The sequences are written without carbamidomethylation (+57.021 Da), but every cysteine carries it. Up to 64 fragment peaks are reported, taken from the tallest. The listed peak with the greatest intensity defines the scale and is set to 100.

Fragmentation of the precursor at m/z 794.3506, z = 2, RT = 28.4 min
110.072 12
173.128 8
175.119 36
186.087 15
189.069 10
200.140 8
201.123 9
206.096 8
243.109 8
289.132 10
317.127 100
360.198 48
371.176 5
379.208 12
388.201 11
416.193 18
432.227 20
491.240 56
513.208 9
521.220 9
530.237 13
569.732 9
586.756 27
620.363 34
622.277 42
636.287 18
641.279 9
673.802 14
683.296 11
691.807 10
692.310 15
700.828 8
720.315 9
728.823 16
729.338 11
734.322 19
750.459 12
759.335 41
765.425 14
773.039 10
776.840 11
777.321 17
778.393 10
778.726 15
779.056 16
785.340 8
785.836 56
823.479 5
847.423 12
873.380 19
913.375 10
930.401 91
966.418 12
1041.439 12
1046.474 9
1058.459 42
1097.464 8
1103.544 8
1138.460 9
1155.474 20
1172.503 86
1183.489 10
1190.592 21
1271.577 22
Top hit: MGQVNQGNHMMGQR (confidence 99%)
Modifications: none | Elemental formula: C61H102N24O20S3 | Theoretical neutral mass: 1586.6864 Da | Matched intensity: 72% | Taxon: Homo sapiens | Observed mass: 1586.687 Da | Order not fixed by the main ion series: G12-Q13
Identified fragments: {"110.072": "imm. H", "175.119": "y1+", "186.087": "int(GQ)", "189.069": "b2+", "243.109": "int(NQ)", "289.132": "a3+", "317.127": "b3+", "360.198": "y3+", "388.201": "a4+", "416.193": "b4+", "491.240": "y4+", "513.208": "b5-NH3+", "521.220": "y9-NH3++", "530.237": "b5+", "586.756": "y10++", "622.277": "y5+", "636.287": "y11++", "691.807": "y12-NH3++", "692.310": "y12-NH3++ M+1", "720.315": "y13-NH3++", "728.823": "y13++", "759.335": "y6+", "785.340": "p-H2O++", "785.836": "p-NH3++", "873.380": "y7+", "913.375": "y8-NH3+", "930.401": "y8+", "966.418": "b9+", "1041.439": "y9-NH3+", "1058.459": "y9+", "1097.464": "b10+", "1155.474": "y10-NH3+", "1172.503": "y10+", "1271.577": "y11+"}

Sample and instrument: The origin of the sample is Homo sapiens. Fragment ions were generated by HCD.